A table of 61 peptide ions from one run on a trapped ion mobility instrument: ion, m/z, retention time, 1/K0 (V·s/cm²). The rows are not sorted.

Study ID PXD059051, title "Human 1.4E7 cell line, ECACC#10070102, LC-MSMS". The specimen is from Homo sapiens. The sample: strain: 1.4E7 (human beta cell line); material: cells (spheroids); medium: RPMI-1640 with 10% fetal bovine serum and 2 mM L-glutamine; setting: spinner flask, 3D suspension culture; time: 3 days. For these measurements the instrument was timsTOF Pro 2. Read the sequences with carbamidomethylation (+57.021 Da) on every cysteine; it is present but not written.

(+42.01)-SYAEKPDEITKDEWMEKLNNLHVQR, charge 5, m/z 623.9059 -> 1/K0 0.918, RT 32.7 min
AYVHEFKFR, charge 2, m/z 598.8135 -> 1/K0 0.942, RT 17.2 min
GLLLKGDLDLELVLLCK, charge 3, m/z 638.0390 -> 1/K0 0.901, RT 42.3 min
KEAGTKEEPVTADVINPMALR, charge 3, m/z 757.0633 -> 1/K0 0.895, RT 28.2 min
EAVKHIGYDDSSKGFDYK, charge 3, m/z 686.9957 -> 1/K0 0.910, RT 14.4 min
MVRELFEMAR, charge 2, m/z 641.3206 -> 1/K0 0.943, RT 27.8 min
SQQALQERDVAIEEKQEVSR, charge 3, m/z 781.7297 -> 1/K0 0.987, RT 15.2 min
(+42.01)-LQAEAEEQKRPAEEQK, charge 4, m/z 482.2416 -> 1/K0 0.800, RT 13.6 min
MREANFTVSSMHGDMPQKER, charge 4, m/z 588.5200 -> 1/K0 0.848, RT 16.2 min
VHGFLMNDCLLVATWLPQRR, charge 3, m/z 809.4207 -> 1/K0 1.023, RT 40.6 min
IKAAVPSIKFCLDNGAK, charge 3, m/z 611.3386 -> 1/K0 0.865, RT 27.8 min
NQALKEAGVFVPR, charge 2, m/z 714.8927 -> 1/K0 1.001, RT 22.8 min
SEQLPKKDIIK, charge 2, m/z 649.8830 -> 1/K0 0.924, RT 10.5 min
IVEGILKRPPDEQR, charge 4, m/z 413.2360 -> 1/K0 0.771, RT 15.5 min
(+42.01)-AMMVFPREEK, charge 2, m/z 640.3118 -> 1/K0 0.916, RT 31.8 min
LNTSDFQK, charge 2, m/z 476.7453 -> 1/K0 0.784, RT 12.7 min
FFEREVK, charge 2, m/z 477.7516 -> 1/K0 0.814, RT 11.1 min
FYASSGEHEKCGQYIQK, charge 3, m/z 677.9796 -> 1/K0 0.918, RT 10.1 min
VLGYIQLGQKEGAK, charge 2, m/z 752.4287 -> 1/K0 1.073, RT 22.8 min
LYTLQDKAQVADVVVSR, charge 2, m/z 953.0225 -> 1/K0 1.145, RT 27.3 min
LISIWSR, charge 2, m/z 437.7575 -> 1/K0 0.783, RT 26.9 min
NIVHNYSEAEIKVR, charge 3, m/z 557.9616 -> 1/K0 0.844, RT 16.4 min
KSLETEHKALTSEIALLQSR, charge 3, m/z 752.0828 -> 1/K0 1.000, RT 27.7 min
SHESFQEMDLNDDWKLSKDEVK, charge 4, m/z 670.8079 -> 1/K0 0.899, RT 27.2 min
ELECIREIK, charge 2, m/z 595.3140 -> 1/K0 0.901, RT 16.5 min
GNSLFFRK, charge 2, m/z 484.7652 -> 1/K0 0.814, RT 17.5 min
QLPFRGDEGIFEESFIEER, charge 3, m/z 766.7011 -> 1/K0 0.888, RT 37.0 min
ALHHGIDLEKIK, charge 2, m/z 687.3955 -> 1/K0 1.004, RT 13.5 min
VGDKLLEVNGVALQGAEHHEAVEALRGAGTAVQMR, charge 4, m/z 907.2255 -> 1/K0 1.135, RT 31.6 min
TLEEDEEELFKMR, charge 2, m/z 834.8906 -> 1/K0 1.077, RT 33.4 min
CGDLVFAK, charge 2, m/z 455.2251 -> 1/K0 0.800, RT 19.9 min
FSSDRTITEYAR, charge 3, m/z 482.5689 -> 1/K0 0.761, RT 16.2 min
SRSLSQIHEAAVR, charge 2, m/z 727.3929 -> 1/K0 0.965, RT 10.1 min
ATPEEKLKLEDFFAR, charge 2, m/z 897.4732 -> 1/K0 1.137, RT 32.3 min
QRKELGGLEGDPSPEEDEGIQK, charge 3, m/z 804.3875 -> 1/K0 0.915, RT 15.2 min
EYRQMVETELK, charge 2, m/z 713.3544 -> 1/K0 0.992, RT 17.6 min
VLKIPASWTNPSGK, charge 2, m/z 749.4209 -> 1/K0 1.002, RT 28.1 min
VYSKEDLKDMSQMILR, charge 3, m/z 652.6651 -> 1/K0 0.895, RT 31.9 min
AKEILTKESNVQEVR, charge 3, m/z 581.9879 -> 1/K0 0.818, RT 10.6 min
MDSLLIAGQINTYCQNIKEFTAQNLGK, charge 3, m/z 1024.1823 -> 1/K0 1.207, RT 41.9 min
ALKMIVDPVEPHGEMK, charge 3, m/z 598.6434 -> 1/K0 0.858, RT 23.2 min
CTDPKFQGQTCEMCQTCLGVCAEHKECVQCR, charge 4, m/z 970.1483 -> 1/K0 1.074, RT 18.5 min
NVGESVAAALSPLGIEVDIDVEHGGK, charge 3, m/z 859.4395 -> 1/K0 1.098, RT 41.9 min
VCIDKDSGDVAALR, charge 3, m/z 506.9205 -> 1/K0 0.792, RT 17.8 min
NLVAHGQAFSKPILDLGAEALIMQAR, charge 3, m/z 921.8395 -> 1/K0 1.167, RT 40.2 min
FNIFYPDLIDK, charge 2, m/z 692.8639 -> 1/K0 0.970, RT 36.3 min
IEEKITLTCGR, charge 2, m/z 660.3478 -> 1/K0 0.935, RT 16.3 min
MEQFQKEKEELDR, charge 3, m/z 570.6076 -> 1/K0 0.814, RT 13.0 min
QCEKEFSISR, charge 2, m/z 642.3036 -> 1/K0 0.926, RT 12.5 min
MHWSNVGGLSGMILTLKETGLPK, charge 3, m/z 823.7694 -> 1/K0 1.096, RT 41.2 min
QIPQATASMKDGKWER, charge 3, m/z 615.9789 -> 1/K0 0.867, RT 15.6 min
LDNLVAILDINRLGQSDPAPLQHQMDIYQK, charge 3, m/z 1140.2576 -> 1/K0 1.228, RT 41.2 min
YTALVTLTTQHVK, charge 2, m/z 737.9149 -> 1/K0 1.072, RT 24.7 min
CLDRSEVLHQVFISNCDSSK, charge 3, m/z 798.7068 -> 1/K0 0.934, RT 26.8 min
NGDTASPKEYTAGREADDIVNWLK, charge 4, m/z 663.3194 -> 1/K0 0.923, RT 33.4 min
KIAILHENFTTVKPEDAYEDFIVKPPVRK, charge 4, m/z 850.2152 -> 1/K0 1.043, RT 31.9 min
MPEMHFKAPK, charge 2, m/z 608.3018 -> 1/K0 0.929, RT 16.3 min
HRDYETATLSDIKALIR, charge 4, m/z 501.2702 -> 1/K0 0.807, RT 33.1 min
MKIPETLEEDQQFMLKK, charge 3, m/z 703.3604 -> 1/K0 0.924, RT 30.9 min
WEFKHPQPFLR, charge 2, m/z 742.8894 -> 1/K0 1.025, RT 26.0 min
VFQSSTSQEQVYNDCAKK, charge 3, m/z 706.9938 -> 1/K0 0.907, RT 12.3 min